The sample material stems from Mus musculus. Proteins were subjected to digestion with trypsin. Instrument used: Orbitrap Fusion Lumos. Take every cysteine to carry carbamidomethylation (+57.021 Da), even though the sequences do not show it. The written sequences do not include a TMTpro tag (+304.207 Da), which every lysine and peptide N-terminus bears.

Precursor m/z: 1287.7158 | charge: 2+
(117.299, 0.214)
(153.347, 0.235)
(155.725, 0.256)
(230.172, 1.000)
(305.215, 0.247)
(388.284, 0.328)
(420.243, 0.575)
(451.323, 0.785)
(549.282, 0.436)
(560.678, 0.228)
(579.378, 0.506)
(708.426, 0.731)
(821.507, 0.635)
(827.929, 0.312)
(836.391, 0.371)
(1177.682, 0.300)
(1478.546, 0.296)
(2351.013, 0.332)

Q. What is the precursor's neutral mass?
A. 2573.417 Da, i.e. (m/z − 1.00728) × 2.

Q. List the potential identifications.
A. DEASEEKEQVLEQK [0.99]

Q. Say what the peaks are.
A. 451.323 -> y1 | 579.378 -> y2 | 708.426 -> y3 | 821.507 -> y4 | 1177.682 -> y7 | 420.243 -> b1 | 549.282 -> b2 | 836.391 -> b5 | 827.929 -> b9^2 | 305.215 -> intact tag

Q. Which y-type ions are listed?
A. y1, y2, y3, y4 and y7.

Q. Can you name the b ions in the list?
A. b1, b2, b5 and b9.

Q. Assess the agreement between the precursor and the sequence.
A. Using the theoretical m/z of 1287.7076, one obtains an error of +6.4 ppm.